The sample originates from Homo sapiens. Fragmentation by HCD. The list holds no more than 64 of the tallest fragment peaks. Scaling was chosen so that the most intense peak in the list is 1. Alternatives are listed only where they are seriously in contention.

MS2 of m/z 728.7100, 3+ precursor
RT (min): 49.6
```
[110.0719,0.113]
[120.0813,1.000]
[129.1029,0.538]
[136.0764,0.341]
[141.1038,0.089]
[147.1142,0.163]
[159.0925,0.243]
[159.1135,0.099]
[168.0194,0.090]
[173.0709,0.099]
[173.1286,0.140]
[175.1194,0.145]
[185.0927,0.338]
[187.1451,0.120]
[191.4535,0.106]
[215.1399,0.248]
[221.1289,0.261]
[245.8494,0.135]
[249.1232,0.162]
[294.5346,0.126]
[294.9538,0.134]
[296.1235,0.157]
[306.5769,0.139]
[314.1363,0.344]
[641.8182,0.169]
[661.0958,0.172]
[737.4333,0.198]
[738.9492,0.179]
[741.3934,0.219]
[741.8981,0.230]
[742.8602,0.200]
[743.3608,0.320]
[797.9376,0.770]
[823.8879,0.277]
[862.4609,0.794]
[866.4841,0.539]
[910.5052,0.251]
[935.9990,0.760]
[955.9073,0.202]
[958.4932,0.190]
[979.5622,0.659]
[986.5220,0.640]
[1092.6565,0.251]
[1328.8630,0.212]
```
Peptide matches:
1. DPTFELEEMILESRPLHK (prob. 99%)
PTMs: none
Calculated mass: 2183.0933 Da
Mass error: +6.8 ppm
Backbone bonds with an ion: 10 of 17
Source protein: Serine/threonine-protein kinase 32C (STK32C, Q86UX6)
Protein positions: 380-397
Organism: Homo sapiens
Identified fragments:
```
[110.0719,0.113] = imm H
[120.0813,1.000] = imm F
[129.1029,0.538] = y1-H2O
[136.0764,0.341] = unassigned
[141.1038,0.089] = unassigned
[147.1142,0.163] = y1
[159.0925,0.243] = unassigned
[159.1135,0.099] = unassigned
[168.0194,0.090] = unassigned
[173.0709,0.099] = unassigned
[173.1286,0.140] = unassigned
[175.1194,0.145] = unassigned
[185.0927,0.338] = a2
[187.1451,0.120] = unassigned
[191.4535,0.106] = unassigned
[215.1399,0.248] = unassigned
[221.1289,0.261] = int TF-CO
[245.8494,0.135] = unassigned
[249.1232,0.162] = int TF
[294.5346,0.126] = unassigned
[294.9538,0.134] = unassigned
[296.1235,0.157] = b3-H2O
[306.5769,0.139] = unassigned
[314.1363,0.344] = b3
[641.8182,0.169] = unassigned
[661.0958,0.172] = unassigned
[737.4333,0.198] = y6
[738.9492,0.179] = unassigned
[741.3934,0.219] = y12^2+
[741.8981,0.230] = y12^2+ iso1
[742.8602,0.200] = unassigned
[743.3608,0.320] = unassigned
[797.9376,0.770] = y13^2+
[823.8879,0.277] = unassigned
[862.4609,0.794] = y14^2+
[866.4841,0.539] = y7
[910.5052,0.251] = unassigned
[935.9990,0.760] = y15^2+
[955.9073,0.202] = unassigned
[958.4932,0.190] = unassigned
[979.5622,0.659] = y8
[986.5220,0.640] = y16^2+
[1092.6565,0.251] = y9
[1328.8630,0.212] = unassigned
```